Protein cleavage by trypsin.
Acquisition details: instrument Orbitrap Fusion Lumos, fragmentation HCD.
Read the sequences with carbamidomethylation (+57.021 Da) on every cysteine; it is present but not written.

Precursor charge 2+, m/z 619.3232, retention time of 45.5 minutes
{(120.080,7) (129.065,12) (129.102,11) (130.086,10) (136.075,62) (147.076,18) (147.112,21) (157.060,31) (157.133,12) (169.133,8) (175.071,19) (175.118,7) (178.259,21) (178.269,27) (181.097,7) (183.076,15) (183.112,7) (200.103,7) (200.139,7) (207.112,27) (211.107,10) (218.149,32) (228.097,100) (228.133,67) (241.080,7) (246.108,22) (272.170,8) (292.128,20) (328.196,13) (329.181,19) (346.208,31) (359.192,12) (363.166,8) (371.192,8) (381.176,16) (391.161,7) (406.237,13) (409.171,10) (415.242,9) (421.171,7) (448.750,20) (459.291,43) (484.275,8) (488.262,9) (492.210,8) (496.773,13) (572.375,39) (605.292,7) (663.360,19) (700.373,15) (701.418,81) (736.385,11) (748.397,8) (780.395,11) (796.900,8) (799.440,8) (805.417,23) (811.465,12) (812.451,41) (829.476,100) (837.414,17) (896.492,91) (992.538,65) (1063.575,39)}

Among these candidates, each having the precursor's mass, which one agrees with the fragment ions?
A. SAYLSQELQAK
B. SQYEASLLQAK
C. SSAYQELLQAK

C
Matched b and y ion counts: 4 for A, 5 for B and 14 for C.

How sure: very strong
Marked peaks: 147.112 y1 | 218.149 y2 | 346.208 y3 | 459.291 y4 | 572.375 y5 | 701.418 y6 | 829.476 y7 | 415.242 y7²⁺ | 992.538 y8 | 496.773 y8²⁺ | 1063.575 y9 | 175.071 b2 | 246.108 b3 | 409.171 b4 | 129.102 y1-H2O | 130.086 y1-NH3 | 200.139 y2-H2O | 328.196 y3-H2O | 329.181 y3-NH3 | 811.465 y7-H2O | 812.451 y7-NH3 | 406.237 y7-H2O²⁺ | 488.262 y8-NH3²⁺ | 157.060 b2-H2O | 228.097 b3-H2O | 391.161 b4-H2O | 147.076 a2 | 381.176 a4 | 200.103 QA internal | 292.128 YQ internal | 363.166 AYQ internal | 371.192 QEL internal | 421.171 YQE internal | 484.275 QELL internal | 492.210 AYQE internal | 136.075 imm. Y